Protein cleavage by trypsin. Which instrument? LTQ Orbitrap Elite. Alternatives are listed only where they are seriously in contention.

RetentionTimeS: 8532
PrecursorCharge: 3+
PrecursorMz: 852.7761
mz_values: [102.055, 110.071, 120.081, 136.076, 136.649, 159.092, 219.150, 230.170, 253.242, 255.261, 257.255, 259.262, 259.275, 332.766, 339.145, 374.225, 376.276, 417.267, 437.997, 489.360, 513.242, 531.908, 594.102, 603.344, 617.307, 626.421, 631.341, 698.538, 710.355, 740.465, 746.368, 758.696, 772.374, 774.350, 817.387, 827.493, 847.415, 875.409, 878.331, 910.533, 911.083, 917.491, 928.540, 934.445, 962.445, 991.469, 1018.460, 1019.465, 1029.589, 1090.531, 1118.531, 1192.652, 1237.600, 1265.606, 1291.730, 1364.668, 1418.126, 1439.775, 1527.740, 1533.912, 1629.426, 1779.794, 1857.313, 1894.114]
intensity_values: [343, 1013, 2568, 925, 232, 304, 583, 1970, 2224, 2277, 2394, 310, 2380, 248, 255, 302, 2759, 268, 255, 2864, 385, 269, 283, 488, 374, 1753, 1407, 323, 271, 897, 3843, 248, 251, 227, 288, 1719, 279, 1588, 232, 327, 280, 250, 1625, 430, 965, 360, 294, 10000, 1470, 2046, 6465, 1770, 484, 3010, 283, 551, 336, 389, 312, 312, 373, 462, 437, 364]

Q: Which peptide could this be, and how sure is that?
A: [TMT6plex]-SGAWDESGVFVYTTSNHIK[TMT6plex] (0.99)

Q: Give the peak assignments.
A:
376.28 y1
489.36 y2
626.42 y3
740.47 y4
827.49 y5
928.54 y6
1029.59 y7
1192.65 y8
1291.73 y9
374.23 b2
631.34 b4
746.37 b5
875.41 b6
962.45 b7
1019.47 b8
1118.53 b9
1265.61 b10
1364.67 b11
1527.74 b12
910.53 y6-H2O
417.27 a3
603.34 a4
847.42 a6
934.45 a7
991.47 a8
1090.53 a9
1237.60 a10
339.15 int(SNH)
102.06 immonium E
110.07 immonium H
120.08 immonium F
136.08 immonium Y
159.09 immonium W
230.17 whole tag

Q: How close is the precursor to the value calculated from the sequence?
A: The theoretical value, m/z 852.7760, yields a relative error of +0.1 ppm.